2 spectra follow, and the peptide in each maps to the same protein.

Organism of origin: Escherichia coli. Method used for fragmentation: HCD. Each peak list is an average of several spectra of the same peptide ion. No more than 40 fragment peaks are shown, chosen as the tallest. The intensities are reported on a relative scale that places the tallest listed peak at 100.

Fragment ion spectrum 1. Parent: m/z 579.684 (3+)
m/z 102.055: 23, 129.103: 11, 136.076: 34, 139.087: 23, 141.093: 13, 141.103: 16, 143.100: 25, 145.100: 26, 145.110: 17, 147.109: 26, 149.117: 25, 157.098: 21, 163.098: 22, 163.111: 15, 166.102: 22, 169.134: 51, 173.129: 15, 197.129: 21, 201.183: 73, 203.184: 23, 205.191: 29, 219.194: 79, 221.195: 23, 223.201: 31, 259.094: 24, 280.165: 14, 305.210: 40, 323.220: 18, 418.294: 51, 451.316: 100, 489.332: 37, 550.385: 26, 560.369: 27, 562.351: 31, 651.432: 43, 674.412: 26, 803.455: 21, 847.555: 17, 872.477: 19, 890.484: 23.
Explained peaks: imm. E at 102.055, tag ion at 305.210, b1 at 418.294, y1 at 451.316, b2 at 489.332, y2 at 550.385, b3 at 560.369, y3 at 651.432, b4 at 674.412, b5 at 803.455, y5 at 847.555, b6-H2O at 872.477, b6 at 890.484
Candidate peptides:
- [iTRAQ8plex]-IAANESPVTVK[iTRAQ8plex] [99%]

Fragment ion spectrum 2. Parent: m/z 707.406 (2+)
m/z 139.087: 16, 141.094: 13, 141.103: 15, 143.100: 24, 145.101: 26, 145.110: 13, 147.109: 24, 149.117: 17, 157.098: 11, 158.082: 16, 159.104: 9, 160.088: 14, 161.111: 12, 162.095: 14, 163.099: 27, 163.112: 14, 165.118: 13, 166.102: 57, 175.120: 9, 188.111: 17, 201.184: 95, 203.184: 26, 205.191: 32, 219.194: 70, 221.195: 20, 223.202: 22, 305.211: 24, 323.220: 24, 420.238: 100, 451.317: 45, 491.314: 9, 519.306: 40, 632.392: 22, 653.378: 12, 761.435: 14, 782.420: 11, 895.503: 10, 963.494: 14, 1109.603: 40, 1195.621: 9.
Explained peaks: tag ion at 305.211, b1 at 420.238, y1 at 451.317, a2 at 491.314, b2 at 519.306, b3 at 632.392, y3 at 653.378, b4 at 761.435, y4 at 782.420, y5 at 895.503, b6 at 963.494
Candidate peptides:
- [iTRAQ8plex]-DVIESDK[iTRAQ8plex] [99%]

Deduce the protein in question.
Mannose-6-phosphate isomerase (manA, P00946).

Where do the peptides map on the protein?
DVIESDK (60-66), IAANESPVTVK (369-379).

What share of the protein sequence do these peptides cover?
The coverage comes to 18 of 391 residues, or 5%.